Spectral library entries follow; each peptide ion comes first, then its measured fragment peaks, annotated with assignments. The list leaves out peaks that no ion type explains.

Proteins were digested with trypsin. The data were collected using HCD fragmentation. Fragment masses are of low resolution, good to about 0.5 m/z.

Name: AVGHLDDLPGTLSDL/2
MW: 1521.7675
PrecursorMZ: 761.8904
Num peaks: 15
132.1 19 y1
210.1 27 b3-H2O
229.1 22 y2-H2O
247.1 19 y2
365.3 19 b4
447.2 28 y4
450.3 19 a5
478.3 16 b5
702.4 38 y7
703.4 16 y7 iso1
708.5 60 b7
709.5 21 b7 iso1
803.5 20 b8-H2O
821.5 100 b8
822.5 44 b8 iso1
Est. probability: 0.99

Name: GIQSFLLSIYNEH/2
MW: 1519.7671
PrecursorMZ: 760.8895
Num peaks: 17
136.1 22 Y immonium
143.1 87 a2
156.1 100 y1
171.1 35 b2
267.1 27 y2-H2O
285.2 23 y2
299.2 19 b3
368.2 13 b4-H2O
399.2 46 y3
516.3 12 b5-NH3
545.3 20 y4-NH3
562.3 45 y4
563.3 16 y4 iso1
675.3 12 y5
875.5 30 y7
876.5 12 y7 iso1
988.5 11 y8
Est. probability: 0.99